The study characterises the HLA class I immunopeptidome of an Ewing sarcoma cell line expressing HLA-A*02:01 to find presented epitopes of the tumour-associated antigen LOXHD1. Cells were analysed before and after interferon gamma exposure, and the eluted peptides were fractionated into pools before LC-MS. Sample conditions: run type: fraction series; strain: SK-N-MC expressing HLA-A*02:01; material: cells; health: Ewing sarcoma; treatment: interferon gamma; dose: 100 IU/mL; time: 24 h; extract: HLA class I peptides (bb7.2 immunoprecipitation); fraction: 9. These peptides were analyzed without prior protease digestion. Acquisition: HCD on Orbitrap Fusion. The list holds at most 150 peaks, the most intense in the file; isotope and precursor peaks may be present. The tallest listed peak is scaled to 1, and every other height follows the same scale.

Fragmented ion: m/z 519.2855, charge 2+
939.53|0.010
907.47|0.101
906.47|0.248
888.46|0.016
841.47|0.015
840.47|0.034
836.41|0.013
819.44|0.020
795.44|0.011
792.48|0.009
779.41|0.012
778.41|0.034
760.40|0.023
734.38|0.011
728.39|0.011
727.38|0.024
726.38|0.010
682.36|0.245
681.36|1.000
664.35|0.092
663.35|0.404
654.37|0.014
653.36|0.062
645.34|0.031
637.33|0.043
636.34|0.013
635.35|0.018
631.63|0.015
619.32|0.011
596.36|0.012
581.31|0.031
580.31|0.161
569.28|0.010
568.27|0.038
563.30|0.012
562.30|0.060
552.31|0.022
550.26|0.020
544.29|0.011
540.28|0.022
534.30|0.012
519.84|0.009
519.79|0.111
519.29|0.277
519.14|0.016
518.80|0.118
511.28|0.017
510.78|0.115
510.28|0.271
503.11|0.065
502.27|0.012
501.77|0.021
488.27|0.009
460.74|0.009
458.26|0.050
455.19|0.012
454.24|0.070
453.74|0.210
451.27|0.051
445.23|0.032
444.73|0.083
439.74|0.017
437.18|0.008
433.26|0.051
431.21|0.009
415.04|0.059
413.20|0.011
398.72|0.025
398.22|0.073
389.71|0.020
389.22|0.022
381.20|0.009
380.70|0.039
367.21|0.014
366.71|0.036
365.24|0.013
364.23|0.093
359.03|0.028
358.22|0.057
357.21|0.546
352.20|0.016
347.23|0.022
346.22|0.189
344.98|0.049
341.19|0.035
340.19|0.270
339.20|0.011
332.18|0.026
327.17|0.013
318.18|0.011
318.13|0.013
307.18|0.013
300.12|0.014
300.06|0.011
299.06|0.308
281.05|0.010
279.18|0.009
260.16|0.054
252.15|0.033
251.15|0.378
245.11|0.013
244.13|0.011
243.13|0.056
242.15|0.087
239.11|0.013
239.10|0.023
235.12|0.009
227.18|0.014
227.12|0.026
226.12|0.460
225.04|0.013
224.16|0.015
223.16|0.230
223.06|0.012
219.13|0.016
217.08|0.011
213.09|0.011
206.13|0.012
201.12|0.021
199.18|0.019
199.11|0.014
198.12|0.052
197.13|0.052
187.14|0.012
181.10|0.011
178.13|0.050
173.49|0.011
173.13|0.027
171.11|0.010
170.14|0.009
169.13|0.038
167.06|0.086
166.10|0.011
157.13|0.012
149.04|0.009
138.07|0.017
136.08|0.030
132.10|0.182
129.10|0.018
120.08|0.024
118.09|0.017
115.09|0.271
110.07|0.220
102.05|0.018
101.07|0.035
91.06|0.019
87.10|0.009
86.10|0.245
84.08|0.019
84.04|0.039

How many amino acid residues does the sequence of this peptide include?
The peptide has 9 residues.

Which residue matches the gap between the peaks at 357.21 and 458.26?
The match is threonine (T): gap 101.05, residue mass 101.05.

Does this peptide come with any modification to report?
No, nothing to report.

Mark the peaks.
| m/z | ion |
|---|---|
| 681.36 | b6+ |
| 357.21 | y3+ |
| 226.12 | int. PQ |
| 663.35 | b6-H2O+ |
| 251.15 | b2+ |
| 519.29 | precursor++ |
| 510.28 | precursor-H2O++ |
| 340.19 | y3-NH3+ |
| 906.47 | b8+ |
| 682.36 | b6+ isotope |
| 86.10 | Imm-L/I |
| 223.16 | a2+ |
| 110.07 | Imm-H |
| 453.74 | b8++ |
| 346.22 | b3-H2O+ |
| 132.10 | y1+ |
| 580.31 | b5+ |
| 510.78 | precursor-H2O++ isotope |
| 519.79 | precursor++ isotope |
| 907.47 | b8+ isotope |
| 364.23 | b3+ |
| 664.35 | b6-H2O+ isotope |
| 242.15 | y2-H2O+ |
| 444.73 | b8-H2O++ |
| 454.24 | b8++ isotope |
| 653.36 | a6+ |
| 562.30 | b5-H2O+ |
| 358.22 | y3+ isotope |
| 243.13 | y2-NH3+ |
| 260.16 | y2+ |
| 198.12 | int. PQ-CO |
| 451.27 | b4+ |
| 433.26 | b4-H2O+ |
| 458.26 | y4+ |
| 380.70 | b7-H2O++ |
| 84.04 | Imm-E-H2O |
| 341.19 | y3-NH3+ isotope |
| 101.07 | Imm-Q |
| 778.41 | b7+ |
| 252.15 | b2+ isotope |
| 445.23 | b8-H2O++ isotope |
| 581.31 | b5+ isotope |
| 173.13 | int. LS-CO |
| 227.12 | int. PQ isotope |
| 332.18 | b6-H2O++ |
| 760.40 | b7-H2O+ |
| 347.23 | b3-H2O+ isotope |
| 552.31 | a5+ |
| 201.12 | int. LS |
| 389.71 | b7++ |
| 199.18 | int. LL-CO |
| 102.05 | Imm-E |
| 888.46 | b8-H2O+ |
| 224.16 | a2+ isotope |
| 227.18 | int. LL |
| 654.37 | a6+ isotope |
| 300.12 | int. SET-H2O |
| 199.11 | int. TP |
| 318.13 | int. SET |
| 327.17 | int. TPQ |
| 365.24 | b3+ isotope |
| 779.41 | b7+ isotope |
| 563.30 | b5-H2O+ isotope |
| 339.20 | y3-H2O+ |
| 181.10 | int. TP-H2O |
| 217.08 | int. SE |
| 171.11 | int. TP-CO |
| 87.10 | Imm-L/I isotope |
| 431.21 | int. LSET |
| 381.20 | b7-H2O++ isotope |

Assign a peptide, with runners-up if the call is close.
1) HLLSETPQL 99%

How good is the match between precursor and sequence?
The computed m/z is 519.2849; the error is therefore +1.1 ppm.

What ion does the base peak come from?
What appears at m/z 681.36 is b6+, namely the first 6 residues (HLLSET), charge 1+.